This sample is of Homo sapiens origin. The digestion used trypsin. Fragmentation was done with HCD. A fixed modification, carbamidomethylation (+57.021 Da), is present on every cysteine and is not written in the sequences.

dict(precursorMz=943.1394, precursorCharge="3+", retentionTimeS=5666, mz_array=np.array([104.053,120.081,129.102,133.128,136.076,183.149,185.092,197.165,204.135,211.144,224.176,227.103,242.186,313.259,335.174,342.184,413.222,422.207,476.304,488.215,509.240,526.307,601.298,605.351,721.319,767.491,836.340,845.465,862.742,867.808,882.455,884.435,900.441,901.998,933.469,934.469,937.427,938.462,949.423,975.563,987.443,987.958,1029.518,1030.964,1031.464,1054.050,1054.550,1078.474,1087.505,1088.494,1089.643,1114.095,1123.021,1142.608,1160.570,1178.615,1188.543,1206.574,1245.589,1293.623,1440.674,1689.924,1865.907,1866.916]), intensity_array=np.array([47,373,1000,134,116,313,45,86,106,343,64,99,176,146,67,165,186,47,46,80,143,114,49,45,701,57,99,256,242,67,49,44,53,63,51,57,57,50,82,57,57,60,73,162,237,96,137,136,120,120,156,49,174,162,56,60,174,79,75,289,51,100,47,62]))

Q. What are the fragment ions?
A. 204.14 is y2 +GK, 335.17 is y3 +M, 422.21 is y4 +S, 509.24 is y5 +S, 721.32 is y7 +PD, 836.34 is y8 +D, 949.42 is y9 +L, 1078.47 is y10 +E, 1206.57 is y11 +K, 1440.67 is y13 +SF, 987.44 is y18^2, 1030.96 is y19^2 +S, 1087.51 is y20^2 +L, 1123.02 is y21^2 +A, 1188.54 is y22^2 +M, 1293.62 is y24^2 +PL, 862.74 is y24^3, 900.44 is y25^3 +L, 242.19 is b2 +KL, 767.49 is b7, 1054.05 is b19^2, 129.10 is y1-18, 224.18 is b2-18, 342.18 is PLM internal, 413.22 is PLMA internal, 526.31 is PLMAL internal, 104.05 is Imm-M, 120.08 is Imm-F, 1031.46 is y19^2+i, 1054.55 is b19^2+i

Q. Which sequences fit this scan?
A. KLPLMALSTTMAESFKELDPDSSMGK, near certain, 99%